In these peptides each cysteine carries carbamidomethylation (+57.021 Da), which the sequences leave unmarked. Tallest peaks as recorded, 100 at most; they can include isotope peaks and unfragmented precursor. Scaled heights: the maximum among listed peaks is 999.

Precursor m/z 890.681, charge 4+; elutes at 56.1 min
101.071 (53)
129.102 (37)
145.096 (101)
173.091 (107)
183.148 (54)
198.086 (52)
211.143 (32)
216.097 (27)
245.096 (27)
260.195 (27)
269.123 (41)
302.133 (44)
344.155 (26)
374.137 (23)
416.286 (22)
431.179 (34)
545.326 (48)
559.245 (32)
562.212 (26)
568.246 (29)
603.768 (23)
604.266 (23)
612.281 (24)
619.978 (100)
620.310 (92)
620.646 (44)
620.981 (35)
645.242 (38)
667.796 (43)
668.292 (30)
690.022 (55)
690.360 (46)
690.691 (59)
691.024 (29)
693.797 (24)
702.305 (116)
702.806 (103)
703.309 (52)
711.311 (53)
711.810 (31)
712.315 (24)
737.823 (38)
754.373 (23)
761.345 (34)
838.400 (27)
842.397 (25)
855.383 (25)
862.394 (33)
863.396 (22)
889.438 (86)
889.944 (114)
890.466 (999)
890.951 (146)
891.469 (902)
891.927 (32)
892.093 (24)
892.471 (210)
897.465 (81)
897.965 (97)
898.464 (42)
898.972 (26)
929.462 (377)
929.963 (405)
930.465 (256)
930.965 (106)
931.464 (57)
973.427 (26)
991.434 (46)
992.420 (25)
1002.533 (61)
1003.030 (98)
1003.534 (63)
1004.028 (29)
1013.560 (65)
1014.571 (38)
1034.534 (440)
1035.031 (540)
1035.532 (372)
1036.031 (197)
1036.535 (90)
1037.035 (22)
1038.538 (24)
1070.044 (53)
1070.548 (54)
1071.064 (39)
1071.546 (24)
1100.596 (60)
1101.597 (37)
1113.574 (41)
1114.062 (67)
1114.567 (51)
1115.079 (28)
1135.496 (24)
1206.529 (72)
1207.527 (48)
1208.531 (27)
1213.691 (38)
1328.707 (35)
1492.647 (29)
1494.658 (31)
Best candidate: TAEEMKATESGAQSAPLPM[Oxidation]EGVDISPKQDEGVLK [0.99]
Mods: oxidation on M19
Monoisotopic mass: 3558.7069 Da
Explained intensity: 64%
Bond coverage: 20 of 33
Protein: Peptidyl-prolyl cis-trans isomerase FKBP4 (FKBP4, Q02790)
Measured neutral mass: 3558.695 Da
Assigned peaks:
Q immonium	101.07
y1-H2O+	129.10
a2+	145.10
b2+	173.09
int PL-CO	183.15
int QS-H2O	198.09
int PL	211.14
int QS	216.10
int PM[Oxidation]	245.10
y2+	260.20
b3+	302.13
int SGAQ	344.16
int PM[Oxidation]E	374.14
y4+	416.29
b4+	431.18
y5+	545.33
b11-H2O++	559.25
b5+	562.21
b11++	568.25
b12++	603.77
b12++ isotope	604.27
y17+++	619.98
y17+++ isotope	620.31
y17+++ 2nd isotope	620.65
y17+++ 3rd isotope	620.98
b13++	667.80
b13++ isotope	668.29
y19+++	690.02
y19+++ isotope	690.36
y19+++ 2nd isotope	690.69
y19+++ 3rd isotope	691.02
b14-H2O++	702.31
b14-H2O++ isotope	702.81
b14-H2O++ 2nd isotope	703.31
b14++	711.31
b14++ isotope	711.81
b14++ 2nd isotope	712.32
b15-H2O++	737.82
b7+	761.35
b8+	862.39
b8+ isotope	863.40
y17-CH4SO++	897.47
y17-CH4SO++ isotope	897.97
y17-CH4SO++ 2nd isotope	898.46
y17-CH4SO++ 3rd isotope	898.97
y17++	929.46
y17++ isotope	929.96
y17++ 2nd isotope	930.47
y17++ 3rd isotope	930.97
b9-H2O+	973.43
b9+	991.43
y19-CH4SO++	1002.53
y19-CH4SO++ isotope	1003.03
y19-CH4SO++ 2nd isotope	1003.53
y19-CH4SO++ 3rd isotope	1004.03
y9+	1013.56
y9+ isotope	1014.57
y19++	1034.53
y19++ isotope	1035.03
y19++ 2nd isotope	1035.53
y19++ 3rd isotope	1036.03
y20++	1070.04
y20++ isotope	1070.55
y10+	1100.60
y10+ isotope	1101.60
y21++	1113.57
b11+	1135.50
b12+	1206.53
b12+ isotope	1207.53
b12+ 2nd isotope	1208.53
y11+	1213.69
y12+	1328.71
b15+	1492.65

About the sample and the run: Taxon: Homo sapiens. Sample conditions: extract: whole proteome; method: triplex SILAC (light/medium/heavy), basic reversed-phase fractionation, Q Exactive; silac mix: light lenalidomide 1 uM, medium lenalidomide 10 uM, heavy DMSO; fraction: 21. Digestion: trypsin. Method used for fragmentation: HCD.